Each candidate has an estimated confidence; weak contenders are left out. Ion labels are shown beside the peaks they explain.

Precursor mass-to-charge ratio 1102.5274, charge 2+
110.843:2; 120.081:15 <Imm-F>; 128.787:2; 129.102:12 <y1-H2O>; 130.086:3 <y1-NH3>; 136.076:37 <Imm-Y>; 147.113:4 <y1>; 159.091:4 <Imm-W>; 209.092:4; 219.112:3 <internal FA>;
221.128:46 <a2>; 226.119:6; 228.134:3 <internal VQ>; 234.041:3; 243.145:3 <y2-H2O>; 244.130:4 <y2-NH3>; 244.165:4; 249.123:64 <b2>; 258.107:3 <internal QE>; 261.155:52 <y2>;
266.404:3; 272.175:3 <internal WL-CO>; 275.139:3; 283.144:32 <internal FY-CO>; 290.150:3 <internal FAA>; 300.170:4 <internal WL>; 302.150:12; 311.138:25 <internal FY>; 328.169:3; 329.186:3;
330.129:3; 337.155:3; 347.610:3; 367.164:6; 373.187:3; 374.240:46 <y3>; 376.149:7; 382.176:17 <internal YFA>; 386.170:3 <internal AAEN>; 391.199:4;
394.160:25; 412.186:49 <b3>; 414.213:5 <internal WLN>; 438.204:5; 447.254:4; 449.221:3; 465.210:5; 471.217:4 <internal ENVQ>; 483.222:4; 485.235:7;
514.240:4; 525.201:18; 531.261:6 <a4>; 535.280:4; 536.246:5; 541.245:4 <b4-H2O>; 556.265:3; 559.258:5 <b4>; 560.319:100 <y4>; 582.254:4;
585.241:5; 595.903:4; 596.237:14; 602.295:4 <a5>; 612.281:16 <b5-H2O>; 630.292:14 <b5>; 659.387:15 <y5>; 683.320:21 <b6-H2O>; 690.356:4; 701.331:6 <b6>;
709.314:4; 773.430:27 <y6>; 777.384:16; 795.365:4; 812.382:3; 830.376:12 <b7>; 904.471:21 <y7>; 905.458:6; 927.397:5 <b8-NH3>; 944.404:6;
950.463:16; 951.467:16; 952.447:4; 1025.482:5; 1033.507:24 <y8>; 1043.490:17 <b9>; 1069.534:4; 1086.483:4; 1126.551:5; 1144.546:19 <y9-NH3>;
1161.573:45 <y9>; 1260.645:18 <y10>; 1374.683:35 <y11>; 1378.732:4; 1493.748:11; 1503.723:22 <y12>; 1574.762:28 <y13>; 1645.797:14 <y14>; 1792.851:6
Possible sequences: {"TFYFAAENVQEMNVWLNK": 0.99}
Modifications: none
Theoretical neutral mass: 2203.0408 Da
Intensity explained: 75%

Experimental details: The analysed material came from Homo sapiens. Proteins were subjected to digestion with trypsin. Fragmentation was done with HCD.